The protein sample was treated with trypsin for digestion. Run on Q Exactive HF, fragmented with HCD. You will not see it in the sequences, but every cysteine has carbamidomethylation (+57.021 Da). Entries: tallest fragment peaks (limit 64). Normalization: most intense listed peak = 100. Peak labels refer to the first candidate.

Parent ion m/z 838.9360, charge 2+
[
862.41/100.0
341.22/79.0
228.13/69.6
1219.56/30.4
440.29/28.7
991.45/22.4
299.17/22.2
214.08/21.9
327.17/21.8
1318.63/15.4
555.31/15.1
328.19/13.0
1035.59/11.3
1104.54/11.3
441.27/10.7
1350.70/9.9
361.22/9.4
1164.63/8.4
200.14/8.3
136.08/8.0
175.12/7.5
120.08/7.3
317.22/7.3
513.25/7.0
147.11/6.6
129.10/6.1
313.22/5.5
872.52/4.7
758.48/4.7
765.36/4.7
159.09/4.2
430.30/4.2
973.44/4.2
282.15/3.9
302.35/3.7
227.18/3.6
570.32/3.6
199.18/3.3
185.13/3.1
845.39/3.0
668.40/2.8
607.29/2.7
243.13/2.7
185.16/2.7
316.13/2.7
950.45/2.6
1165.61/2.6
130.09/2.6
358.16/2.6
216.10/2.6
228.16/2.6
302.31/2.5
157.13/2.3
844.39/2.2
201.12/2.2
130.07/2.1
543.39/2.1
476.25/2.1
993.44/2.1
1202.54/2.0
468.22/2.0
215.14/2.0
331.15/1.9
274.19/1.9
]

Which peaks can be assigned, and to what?
129.10 = y1-18 | 130.09 = y1-17 | 136.08 = imm. Y | 147.11 = y1 | 159.09 = imm. W | 214.08 = b2 | 299.17 = a3 | 317.22 = y3 | 327.17 = b3 | 430.30 = y4 | 513.25 = b4 | 543.39 = y5 | 758.48 = y8 | 872.52 = y9 | 1035.59 = y10 | 1164.63 = y11 | 1350.70 = y12

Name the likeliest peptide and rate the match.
{"[+42.0106]-GNIWEYNGSALIGIK": "99%"}

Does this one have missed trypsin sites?
There are none.

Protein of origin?
Proteasome subunit beta (QR46_2707, A0A132NT88), residues 21 to 35.

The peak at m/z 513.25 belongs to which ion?
Ion: b4. m/z: 513.25. Corresponds to the first 4 residues (GNIW), charge 1+.